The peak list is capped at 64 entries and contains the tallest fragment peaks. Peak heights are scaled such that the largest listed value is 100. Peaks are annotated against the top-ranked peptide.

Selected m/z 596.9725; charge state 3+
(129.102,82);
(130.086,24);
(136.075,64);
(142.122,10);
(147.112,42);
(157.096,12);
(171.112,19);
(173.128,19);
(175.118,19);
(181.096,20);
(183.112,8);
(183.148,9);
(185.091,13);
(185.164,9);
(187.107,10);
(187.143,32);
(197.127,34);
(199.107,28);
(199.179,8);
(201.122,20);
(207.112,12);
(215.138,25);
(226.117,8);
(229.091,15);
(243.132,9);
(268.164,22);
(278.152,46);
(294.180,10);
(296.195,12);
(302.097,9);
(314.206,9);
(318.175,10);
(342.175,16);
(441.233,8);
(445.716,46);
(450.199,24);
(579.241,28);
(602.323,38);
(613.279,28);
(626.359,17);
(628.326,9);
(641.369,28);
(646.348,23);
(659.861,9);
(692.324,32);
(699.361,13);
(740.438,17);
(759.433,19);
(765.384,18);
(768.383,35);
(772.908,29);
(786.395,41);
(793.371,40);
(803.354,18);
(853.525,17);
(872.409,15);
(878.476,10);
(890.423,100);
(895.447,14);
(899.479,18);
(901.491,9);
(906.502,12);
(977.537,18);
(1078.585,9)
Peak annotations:
y8	890.42
y1-H2O	129.10
y8 2+	445.72
y2	278.15
y1	147.11
b8	786.40
y7	793.37
b8-H2O	768.38
y6	692.32
y5	579.24
b4-NH3 2+	199.11
int. PTIEGD	613.28
y1-NH3	130.09
y4	450.20
b9	899.48
y8-H2O	872.41
b7	699.36
b6	628.33
int. EGD	302.10
b9-H2O 2+	441.23
Best match: LKGDVDASLPTIEGDMK (confidence 99%)
Monoisotopic mass: 1787.8975 Da | Error: -1.0 ppm | Intensity explained: 47% | Bond coverage: 10 of 16 | Species: Sparus aurata | Neutral mass: 1787.896 Da

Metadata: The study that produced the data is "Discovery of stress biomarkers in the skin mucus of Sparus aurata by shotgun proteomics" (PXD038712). The sample is from Sparus aurata. Sample details: material: skin mucus; treatment: hypoxia. The digesting enzyme was trypsin. Note that the instrument was Q Exactive.